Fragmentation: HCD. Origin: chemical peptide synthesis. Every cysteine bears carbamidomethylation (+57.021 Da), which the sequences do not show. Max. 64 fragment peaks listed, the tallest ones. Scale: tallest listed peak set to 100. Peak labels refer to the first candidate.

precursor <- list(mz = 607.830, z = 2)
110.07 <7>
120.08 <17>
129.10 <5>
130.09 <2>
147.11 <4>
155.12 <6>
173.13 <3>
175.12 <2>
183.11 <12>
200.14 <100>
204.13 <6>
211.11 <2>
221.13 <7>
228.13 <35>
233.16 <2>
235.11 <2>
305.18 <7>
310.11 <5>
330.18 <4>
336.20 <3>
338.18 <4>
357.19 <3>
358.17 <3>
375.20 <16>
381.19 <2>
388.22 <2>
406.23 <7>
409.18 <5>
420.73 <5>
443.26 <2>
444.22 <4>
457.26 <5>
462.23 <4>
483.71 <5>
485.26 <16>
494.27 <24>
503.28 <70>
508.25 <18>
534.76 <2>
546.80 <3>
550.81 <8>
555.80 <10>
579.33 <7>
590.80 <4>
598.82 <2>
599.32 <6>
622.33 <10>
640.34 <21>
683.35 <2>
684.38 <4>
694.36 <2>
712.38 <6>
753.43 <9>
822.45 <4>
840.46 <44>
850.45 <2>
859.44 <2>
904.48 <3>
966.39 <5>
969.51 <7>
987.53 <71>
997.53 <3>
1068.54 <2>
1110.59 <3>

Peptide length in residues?
Residues: 11.

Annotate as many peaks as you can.
a2 at 200.14; y9 at 987.53; y5 at 503.28; y8 at 840.46; b2 at 228.13; y9^2+ at 494.27; y6 at 640.34; imm. F at 120.08; b3 at 375.20; y9-H2O^2+ at 485.26; y6-H2O at 622.33; y7 at 753.43; y10^2+ at 550.81; imm. H at 110.07; y4 at 406.23; y3 at 305.18; y9-H2O at 969.51; y2 at 204.13; b6 at 712.38; parent-NH3^2+ at 599.32; y1-H2O at 129.10; y8^2+ at 420.73; y1 at 147.11; a6 at 684.38; b4-H2O at 444.22; b4 at 462.23; int(SLH) at 338.18; y8-H2O at 822.45; b3-NH3 at 358.17; b3-H2O at 357.19; parent-H2O^2+ at 598.82; y1-NH3 at 130.09; y4-H2O at 388.22; b2-NH3 at 211.11; b10 at 1068.54

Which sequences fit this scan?
  NLFSLHPTTGK (99%)